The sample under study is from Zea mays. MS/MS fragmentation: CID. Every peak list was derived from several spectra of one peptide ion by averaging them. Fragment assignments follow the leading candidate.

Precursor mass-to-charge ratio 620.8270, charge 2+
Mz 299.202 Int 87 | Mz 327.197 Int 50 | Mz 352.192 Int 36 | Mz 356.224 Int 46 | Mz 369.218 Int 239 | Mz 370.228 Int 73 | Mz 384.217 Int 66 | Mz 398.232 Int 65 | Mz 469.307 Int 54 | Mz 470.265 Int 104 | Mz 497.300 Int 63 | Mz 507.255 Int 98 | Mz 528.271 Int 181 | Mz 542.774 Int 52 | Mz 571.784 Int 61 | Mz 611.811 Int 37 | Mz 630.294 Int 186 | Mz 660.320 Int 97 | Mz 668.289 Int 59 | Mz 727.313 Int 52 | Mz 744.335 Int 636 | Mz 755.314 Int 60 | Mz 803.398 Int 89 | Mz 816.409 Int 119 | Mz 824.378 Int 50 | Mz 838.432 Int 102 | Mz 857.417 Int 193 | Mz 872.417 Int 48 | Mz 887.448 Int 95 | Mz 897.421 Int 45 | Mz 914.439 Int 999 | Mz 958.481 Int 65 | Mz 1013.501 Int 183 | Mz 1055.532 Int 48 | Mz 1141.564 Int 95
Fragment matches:
* 369.218 = y3 +PPR
* 470.265 = y4 +T
* 630.294 = y5 +C(+57.02)
* 744.335 = y6 +N
* 857.417 = y7 +I
* 914.439 = y8 +G
* 1013.501 = y9 +V
* 507.255 = y9^2
* 542.774 = y10^2 +A
* 1141.564 = y11 +G
* 327.197 = b4
* 384.217 = b5 +G
* 497.300 = b6 +I
* 872.417 = b9 +NC(+57.02)T
* 352.192 = y3-17
* 727.313 = y6-17
* 897.421 = y8-17
* 299.202 = a4
* 356.224 = a5
* 469.307 = a6
* 611.811 = precursor-18^2
Interpretation: VGAVGINC(+57.02)TPPR
ID confidence: secure
Mods: carbamidomethylation on C8 | Theoretical neutral mass: 1239.6394 Da | Cleavages seen: 9 of 11 | Stretches of unproven order: P10-R12